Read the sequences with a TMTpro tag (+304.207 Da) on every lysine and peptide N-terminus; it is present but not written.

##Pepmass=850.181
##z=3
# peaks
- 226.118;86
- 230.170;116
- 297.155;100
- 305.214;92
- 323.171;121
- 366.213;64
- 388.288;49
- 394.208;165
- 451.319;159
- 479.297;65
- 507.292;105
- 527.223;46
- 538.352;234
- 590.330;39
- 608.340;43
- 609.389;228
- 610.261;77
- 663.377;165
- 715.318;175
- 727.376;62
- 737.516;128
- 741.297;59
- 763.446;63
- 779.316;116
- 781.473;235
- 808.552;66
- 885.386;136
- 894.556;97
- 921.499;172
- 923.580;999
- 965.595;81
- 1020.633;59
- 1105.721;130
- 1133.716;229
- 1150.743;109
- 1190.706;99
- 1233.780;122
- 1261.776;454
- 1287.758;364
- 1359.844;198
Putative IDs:
- KADPLQPPQALTAASK | near certain, 99%
Modifications: only the fixed ones | Monoisotopic mass: 2547.5206 Da | Intensity explained: 72% | Bonds covered: 13 of 15 | Measured neutral mass: 2547.521 Da | Order taken from the database: P8-Q9, T12-A13
Marked peaks: 451.319 y_1 | 538.352 y_2 | 609.389 y_3 | 781.473 y_5 | 894.556 y_6 | 965.595 y_7 | 1190.706 y_9 | 1287.758 y_10 | 737.516 b_1 | 808.552 b_2 | 923.580 b_3 | 1020.633 b_4 | 1133.716 b_5 | 1261.776 b_6 | 1105.721 a_5 | 1233.780 a_6 | 226.118 int. QP | 297.155 int. PQA | 323.171 int. QPP | 394.208 int. PPQA | 507.292 int. PPQAL | 608.340 int. PPQALT | 305.214 whole tag

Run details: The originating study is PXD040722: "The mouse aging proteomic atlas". Origin (species): Mus musculus. Experimental condition: strain: C57BL/6J; genotype: wild type; mixed in run: ages 6, 15, 24 and 30 months. Proteolytic enzyme: trypsin. Measured on Orbitrap Fusion Lumos.